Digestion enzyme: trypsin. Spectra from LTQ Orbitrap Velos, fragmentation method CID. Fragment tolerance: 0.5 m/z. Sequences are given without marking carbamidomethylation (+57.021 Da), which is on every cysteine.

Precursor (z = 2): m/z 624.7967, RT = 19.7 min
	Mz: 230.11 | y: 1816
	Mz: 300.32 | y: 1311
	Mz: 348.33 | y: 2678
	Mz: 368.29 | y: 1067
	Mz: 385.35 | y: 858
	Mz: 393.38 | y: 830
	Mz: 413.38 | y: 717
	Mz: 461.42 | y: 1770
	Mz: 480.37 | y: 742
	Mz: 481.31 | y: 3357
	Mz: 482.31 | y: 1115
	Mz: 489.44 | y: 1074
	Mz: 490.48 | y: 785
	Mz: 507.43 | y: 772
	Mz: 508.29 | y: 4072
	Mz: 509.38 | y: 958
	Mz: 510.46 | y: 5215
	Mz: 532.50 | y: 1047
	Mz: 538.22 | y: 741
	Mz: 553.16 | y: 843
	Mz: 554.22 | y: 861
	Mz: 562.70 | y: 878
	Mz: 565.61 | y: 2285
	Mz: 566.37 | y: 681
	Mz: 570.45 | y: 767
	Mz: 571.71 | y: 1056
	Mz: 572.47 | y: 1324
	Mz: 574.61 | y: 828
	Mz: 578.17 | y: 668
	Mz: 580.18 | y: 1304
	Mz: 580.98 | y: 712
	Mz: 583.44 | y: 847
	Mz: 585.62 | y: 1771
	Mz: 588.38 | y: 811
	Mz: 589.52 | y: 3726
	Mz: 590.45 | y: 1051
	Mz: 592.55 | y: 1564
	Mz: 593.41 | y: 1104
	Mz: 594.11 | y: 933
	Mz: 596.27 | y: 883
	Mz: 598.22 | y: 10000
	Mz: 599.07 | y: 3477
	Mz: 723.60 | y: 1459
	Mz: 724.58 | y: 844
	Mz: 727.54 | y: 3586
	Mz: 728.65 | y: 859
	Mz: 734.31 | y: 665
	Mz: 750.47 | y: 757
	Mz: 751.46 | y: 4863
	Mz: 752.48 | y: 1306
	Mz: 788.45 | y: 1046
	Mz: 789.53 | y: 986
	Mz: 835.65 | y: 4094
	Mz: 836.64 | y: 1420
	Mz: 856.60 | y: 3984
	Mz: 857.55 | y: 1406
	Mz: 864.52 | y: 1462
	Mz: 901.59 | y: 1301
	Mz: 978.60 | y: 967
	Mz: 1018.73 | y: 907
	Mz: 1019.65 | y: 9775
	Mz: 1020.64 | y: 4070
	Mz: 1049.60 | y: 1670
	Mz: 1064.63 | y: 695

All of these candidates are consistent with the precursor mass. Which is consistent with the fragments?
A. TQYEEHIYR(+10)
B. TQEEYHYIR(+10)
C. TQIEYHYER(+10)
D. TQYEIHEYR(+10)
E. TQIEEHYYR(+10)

TQYEEHIYR(+10), listed as A.

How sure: near certain
Fragment ions: 230.11 b2+ | 348.33 y2+ | 393.38 b3+ | 461.42 y3+ | 510.46 y7++ | 574.61 y8++ | 727.54 y5+ | 728.65 y5+ isotope | 788.45 b6+ | 856.60 y6+ | 857.55 y6+ isotope | 901.59 b7+ | 1019.65 y7+ | 1020.64 y7+ isotope | 1064.63 b8+